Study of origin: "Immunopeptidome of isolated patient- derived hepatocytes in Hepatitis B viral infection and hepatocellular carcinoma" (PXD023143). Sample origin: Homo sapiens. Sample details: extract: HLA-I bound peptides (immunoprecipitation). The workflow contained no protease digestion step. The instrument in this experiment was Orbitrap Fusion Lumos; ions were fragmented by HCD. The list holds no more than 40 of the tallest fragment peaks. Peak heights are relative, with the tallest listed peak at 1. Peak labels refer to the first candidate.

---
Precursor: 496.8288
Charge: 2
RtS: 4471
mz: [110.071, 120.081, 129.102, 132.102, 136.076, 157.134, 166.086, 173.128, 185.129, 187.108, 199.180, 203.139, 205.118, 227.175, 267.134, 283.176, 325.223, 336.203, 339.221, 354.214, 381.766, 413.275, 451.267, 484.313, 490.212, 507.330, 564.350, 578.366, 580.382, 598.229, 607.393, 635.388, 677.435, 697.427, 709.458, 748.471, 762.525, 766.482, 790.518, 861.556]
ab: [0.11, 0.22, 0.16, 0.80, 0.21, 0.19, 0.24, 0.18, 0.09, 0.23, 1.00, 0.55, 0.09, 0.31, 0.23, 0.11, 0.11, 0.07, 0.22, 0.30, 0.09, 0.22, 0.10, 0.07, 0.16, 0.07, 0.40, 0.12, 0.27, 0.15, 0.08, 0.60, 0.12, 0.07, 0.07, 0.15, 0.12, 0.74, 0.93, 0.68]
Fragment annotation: 132.102 [y1 +L] | 203.139 [y2 +A] | 413.275 [y4 +PL] | 484.313 [y5 +A] | 709.458 [y7 +PK] | 766.482 [y8 +G] | 227.175 [b2 +LI] | 580.382 [b6] | 677.435 [b7 +P] | 339.221 [b7++] | 790.518 [b8 +L] | 861.556 [b9 +A] | 185.129 [y2-H2O] | 199.180 [a2] | 762.525 [a8] | 283.176 [internal GPK] | 354.214 [internal GPKA] | 507.330 [internal PKAPL] | 578.366 [internal PKAPLA]
Peptide: LIGPKAPLAL, probability 99%
Formula: C48H85N11O11
Precursor error: +0.0 ppm
Bonds covered: 7 of 9
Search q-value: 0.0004
Source protein: Hydroxymethylglutaryl-CoA synthase, mitochondrial (HMGCS2, P54868)
Position in protein: 217-226
Taxon: Homo sapiens
Residues whose order the peaks leave open: P4-K5